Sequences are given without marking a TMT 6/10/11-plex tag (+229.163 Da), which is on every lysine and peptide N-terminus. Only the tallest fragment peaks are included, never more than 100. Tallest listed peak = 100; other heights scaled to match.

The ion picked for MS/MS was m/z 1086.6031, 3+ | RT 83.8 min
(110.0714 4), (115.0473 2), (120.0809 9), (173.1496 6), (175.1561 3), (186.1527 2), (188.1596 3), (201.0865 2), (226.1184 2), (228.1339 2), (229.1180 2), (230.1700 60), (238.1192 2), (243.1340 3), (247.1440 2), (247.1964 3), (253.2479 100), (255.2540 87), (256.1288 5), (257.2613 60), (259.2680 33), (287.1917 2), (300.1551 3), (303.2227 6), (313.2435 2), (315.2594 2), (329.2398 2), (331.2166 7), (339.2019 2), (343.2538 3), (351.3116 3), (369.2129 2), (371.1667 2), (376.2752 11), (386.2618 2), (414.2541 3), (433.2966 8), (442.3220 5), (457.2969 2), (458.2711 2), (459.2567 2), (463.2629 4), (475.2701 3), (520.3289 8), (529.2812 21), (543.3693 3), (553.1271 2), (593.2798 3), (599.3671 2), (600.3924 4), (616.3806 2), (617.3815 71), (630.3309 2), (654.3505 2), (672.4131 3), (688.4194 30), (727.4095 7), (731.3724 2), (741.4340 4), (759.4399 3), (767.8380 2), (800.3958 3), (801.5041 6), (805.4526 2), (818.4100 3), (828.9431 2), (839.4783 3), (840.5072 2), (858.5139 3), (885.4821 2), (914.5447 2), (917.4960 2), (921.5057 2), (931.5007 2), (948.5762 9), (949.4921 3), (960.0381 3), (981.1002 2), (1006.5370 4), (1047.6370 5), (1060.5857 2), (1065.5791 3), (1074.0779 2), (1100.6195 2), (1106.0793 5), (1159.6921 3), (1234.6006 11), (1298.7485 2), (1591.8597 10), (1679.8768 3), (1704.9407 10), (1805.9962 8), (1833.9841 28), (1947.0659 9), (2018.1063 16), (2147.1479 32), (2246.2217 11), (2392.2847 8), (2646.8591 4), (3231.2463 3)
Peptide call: TM[Oxidation]DTTSLTSDKLELAEVFLAPSGK 90%
Monoisotopic mass: 3256.7721 Da
Precursor mass error: +4.7 ppm
Cleavages seen: 11 of 23
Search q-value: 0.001
Order not fixed by the main ion series: M2-D3, T4-E13, L14-E16
Ion assignments: 120.0809: Imm-F | 230.1700: whole tag | 238.1192: internal APS-H2O | 256.1288: internal APS | 300.1551: internal AEV | 303.2227: a1 | 331.2166: b1 | 369.2129: internal LAPS | 376.2752: y1 | 414.2541: b2-CH4SO | 433.2966: y2 | 520.3289: y3 | 529.2812: b3-CH4SO | 593.2798: b3 | 599.3671: y4-H2O | 600.3924: internal KLE | 617.3815: y4 | 630.3309: b4-CH4SO | 688.4194: y5 | 731.3724: b5-CH4SO | 801.5041: y6 | 818.4100: b6-CH4SO | 948.5762: y7 | 949.4921: b13^2+ | 1047.6370: y8 | 1106.0793: b16^2+ | 1234.6006: b10-CH4SO | 1591.8597: b11-CH4SO | 1704.9407: b12-CH4SO | 1833.9841: b13-CH4SO | 1947.0659: b14-CH4SO | 2018.1063: b15-CH4SO | 2147.1479: b16-CH4SO | 2246.2217: b17-CH4SO

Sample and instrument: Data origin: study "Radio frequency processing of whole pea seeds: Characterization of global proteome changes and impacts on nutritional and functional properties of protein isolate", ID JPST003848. Species: Lathyrus oleraceus subsp. oleraceus. Conditions of this sample: material: seed protein isolate. The protease used was trypsin. Acquisition was done on Q Exactive.